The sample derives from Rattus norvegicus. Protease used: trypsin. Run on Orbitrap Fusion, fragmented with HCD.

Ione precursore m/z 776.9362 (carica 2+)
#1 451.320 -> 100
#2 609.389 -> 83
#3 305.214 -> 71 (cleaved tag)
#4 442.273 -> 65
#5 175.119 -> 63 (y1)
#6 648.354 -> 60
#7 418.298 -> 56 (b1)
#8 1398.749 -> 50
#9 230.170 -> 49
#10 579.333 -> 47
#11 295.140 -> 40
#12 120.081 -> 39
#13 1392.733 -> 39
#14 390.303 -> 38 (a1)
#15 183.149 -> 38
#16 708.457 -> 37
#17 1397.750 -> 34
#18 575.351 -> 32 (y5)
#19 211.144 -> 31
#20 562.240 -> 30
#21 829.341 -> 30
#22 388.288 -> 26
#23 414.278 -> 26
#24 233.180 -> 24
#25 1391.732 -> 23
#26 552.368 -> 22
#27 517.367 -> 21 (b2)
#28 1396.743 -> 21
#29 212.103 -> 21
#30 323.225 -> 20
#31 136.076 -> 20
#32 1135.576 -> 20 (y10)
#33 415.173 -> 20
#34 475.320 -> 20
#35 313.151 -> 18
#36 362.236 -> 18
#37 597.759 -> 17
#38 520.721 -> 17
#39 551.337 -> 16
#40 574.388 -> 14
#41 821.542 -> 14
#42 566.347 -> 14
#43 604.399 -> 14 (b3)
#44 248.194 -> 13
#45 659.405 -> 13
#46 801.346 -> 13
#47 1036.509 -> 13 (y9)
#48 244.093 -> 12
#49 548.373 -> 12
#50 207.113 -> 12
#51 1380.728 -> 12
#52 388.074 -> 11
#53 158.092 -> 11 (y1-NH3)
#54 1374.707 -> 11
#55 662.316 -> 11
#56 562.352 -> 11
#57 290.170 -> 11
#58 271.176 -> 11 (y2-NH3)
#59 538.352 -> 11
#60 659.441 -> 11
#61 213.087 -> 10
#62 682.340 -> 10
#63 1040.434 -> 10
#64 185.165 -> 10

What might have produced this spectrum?
1) (+304.21)-IVSMNESTVLR (very strong, 99%)

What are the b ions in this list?
b1, b2 and b3.

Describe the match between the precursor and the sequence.
The m/z calculates to 776.9380, so the error is -2.4 ppm.

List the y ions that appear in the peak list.
y1, y5, y9 and y10.

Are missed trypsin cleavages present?
None.